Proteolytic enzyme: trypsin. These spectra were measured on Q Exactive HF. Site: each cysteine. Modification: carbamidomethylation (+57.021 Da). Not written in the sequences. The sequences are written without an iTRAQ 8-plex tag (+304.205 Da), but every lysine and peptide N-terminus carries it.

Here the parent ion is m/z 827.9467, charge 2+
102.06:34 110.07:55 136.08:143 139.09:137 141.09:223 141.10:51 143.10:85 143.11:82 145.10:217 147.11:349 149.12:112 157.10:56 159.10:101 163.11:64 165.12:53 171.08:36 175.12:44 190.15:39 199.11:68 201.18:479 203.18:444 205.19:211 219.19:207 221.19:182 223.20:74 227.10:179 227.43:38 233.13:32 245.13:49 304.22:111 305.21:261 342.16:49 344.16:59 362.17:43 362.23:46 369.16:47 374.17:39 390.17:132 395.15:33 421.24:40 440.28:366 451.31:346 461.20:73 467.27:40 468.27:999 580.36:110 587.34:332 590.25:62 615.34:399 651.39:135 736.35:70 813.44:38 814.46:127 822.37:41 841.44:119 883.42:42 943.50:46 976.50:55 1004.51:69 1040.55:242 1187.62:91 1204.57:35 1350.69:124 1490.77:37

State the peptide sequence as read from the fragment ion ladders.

In neutral form, the 2+ precursor at m/z 827.9467 has a mass of 1653.879 Da.

The y-ion series, read from the C-terminus, with a start of 19.018 (water plus a proton):
y1 451.31: +432.29 = K(+304.21)
y2 580.36: +129.05 = E
y3 651.39: +71.03 = A
y4 814.46: +163.07 = Y
y5 943.50: +129.04 = E
y6 1040.55: +97.05 = P
y7 1187.62: +147.07 = F
From the final y ion to the full peptide (MH+): 467.27 = Y with the terminal +304.21

b ladder (N-terminus first), start = proton (1.007):
b1 468.27: +467.26 = Y with the terminal +304.21
b2 615.34: +147.07 = F
b4 841.44: +226.10 = a gap consistent with E + P
b5 1004.51: +163.07 = Y
b7 1204.57: +200.06 = a gap consistent with A + E
End of the b ladder to MH+ - H2O: 432.31 = K(+304.21)

Calculated mass 1653.886 Da; matched peptide YFPEYAEK.

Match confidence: 99%
Matched peaks: 102.06 E immonium, 136.08 Y immonium, 199.11 int PE-CO, 227.10 int PE, 245.13 int FP, 305.21 tag ion, 374.17 int FPE, 390.17 int PEY, 440.28 a1, 451.31 y1, 461.20 int PEYA, 468.27 b1, 580.36 y2, 587.34 a2, 615.34 b2, 651.39 y3, 813.44 a4, 814.46 y4, 841.44 b4, 943.50 y5, 976.50 a5, 1004.51 b5, 1040.55 y6, 1187.62 y7, 1204.57 b7